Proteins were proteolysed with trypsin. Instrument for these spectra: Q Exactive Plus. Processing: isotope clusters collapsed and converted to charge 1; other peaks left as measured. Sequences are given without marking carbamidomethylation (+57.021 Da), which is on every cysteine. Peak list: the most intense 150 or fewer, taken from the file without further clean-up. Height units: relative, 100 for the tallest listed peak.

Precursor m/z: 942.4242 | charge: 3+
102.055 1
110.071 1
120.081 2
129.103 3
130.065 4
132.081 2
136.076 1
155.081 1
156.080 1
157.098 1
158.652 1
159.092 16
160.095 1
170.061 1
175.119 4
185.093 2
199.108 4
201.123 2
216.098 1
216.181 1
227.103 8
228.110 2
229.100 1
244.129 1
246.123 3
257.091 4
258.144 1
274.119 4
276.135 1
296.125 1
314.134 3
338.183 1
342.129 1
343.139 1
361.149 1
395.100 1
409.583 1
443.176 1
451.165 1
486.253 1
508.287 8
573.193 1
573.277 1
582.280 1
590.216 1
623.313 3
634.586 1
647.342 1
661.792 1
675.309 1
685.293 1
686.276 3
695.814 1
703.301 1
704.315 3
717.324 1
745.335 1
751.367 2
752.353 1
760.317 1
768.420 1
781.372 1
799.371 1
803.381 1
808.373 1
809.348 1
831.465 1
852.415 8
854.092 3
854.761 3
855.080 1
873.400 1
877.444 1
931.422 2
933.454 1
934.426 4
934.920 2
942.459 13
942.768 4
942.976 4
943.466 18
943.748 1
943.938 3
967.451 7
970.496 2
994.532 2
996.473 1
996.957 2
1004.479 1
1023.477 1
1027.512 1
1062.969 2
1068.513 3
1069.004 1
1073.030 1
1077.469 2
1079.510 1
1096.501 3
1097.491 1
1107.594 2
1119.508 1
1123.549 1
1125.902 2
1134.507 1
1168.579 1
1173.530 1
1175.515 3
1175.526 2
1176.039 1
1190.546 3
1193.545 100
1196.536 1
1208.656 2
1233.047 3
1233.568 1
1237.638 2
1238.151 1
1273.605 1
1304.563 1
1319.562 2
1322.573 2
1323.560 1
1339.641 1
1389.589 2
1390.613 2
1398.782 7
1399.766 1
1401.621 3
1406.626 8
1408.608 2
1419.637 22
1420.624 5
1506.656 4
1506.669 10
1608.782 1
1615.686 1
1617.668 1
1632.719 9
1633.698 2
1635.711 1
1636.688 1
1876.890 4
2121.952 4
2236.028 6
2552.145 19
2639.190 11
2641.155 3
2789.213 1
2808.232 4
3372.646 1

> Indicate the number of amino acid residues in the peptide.
A total of 24 residues.

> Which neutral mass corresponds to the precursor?
2824.251 Da; that is (m/z − 1.00728) times 3.

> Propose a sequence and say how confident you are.
WSSNDLMDKIESPEPEDTQDGLYR (confidence 99%)

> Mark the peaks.
E immonium at 102.06, Y immonium at 136.08, internal SP-CO at 157.10, W immonium at 159.09, W immonium M+1 at 160.10, y(1) at 175.12, internal SP at 185.09, internal PE-CO at 199.11, internal PE at 227.10, internal DK at 244.13, a(2) at 246.12, b(2) at 274.12, internal ESP-H2O at 296.13, internal ESP at 314.13, y(2) at 338.18, internal PED at 342.13, b(3)-H2O at 343.14, b(3) at 361.15, internal ESPE at 443.18, internal DKIE at 486.25, y(4) at 508.29, b(5)-NH3 at 573.19, b(5) at 590.22, y(5) at 623.31, y(11) 2+ at 661.79, a(6) at 675.31, b(6)-H2O at 685.29, b(6)-NH3 at 686.28, b(6) at 703.30, y(13)-NH3 2+ at 745.34, y(6) at 751.37, b(13) 2+ at 752.35, y(14)-H2O 2+ at 809.35, y(7) at 852.42, y(8) at 967.45, y(17) 2+ at 996.47, b(9) at 1077.47, y(9) at 1096.50, b(10)-NH3 at 1173.53, y(10)-H2O at 1175.53, b(10) at 1190.55, y(10) at 1193.55, y(21) 2+ at 1233.05, y(11)-H2O at 1304.56, y(11) at 1322.57, b(12)-NH3 at 1389.59, y(12)-H2O at 1401.62, b(12) at 1406.63, y(12) at 1419.64, y(13) at 1506.67, b(14)-NH3 at 1615.69, b(14) at 1632.72, y(14) at 1635.71, y(16) at 1876.89, y(19) at 2236.03, y(22) at 2552.15, y(23) at 2639.19

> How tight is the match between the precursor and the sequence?
+0.4 ppm, based on a calculated m/z of 942.4239.

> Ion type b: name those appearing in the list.
b2, b3, b5, b6, b9, b10, b12, b13 and b14.

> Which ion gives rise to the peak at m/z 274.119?
At m/z 274.119 the ion is b(2), which denotes the first 2 residues (WS), charge 1+.